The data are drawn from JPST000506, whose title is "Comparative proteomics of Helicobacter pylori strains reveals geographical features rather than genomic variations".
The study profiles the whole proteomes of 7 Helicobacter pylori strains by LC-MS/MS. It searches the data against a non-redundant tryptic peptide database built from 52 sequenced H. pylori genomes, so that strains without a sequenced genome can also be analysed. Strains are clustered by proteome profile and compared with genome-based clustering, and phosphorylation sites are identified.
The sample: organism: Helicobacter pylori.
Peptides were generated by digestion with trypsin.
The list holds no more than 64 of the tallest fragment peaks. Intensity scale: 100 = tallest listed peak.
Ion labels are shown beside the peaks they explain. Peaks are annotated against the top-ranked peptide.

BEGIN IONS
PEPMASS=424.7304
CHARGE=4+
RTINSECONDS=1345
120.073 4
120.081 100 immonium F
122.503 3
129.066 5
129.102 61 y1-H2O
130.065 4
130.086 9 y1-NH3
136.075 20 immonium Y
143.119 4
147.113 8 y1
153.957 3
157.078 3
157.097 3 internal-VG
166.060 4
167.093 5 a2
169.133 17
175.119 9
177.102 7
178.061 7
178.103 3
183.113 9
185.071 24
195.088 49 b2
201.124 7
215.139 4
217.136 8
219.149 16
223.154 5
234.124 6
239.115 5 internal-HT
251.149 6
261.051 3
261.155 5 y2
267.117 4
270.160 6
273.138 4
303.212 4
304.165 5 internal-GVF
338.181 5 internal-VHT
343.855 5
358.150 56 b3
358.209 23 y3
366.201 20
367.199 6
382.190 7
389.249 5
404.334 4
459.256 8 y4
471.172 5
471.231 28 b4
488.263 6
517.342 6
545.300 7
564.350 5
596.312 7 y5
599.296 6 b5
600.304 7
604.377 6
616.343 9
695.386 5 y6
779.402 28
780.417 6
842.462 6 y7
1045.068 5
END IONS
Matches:
1. GHYLQVGVFVHTPNK [high]
Mods: none
Calculated mass: 1694.8893 Da
Share of listed intensity explained: 57%
Backbone bonds with an ion: 11 of 14
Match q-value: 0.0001
Observed mass: 1694.892 Da
Residues the ladder does not order: G1-H2, V6-V8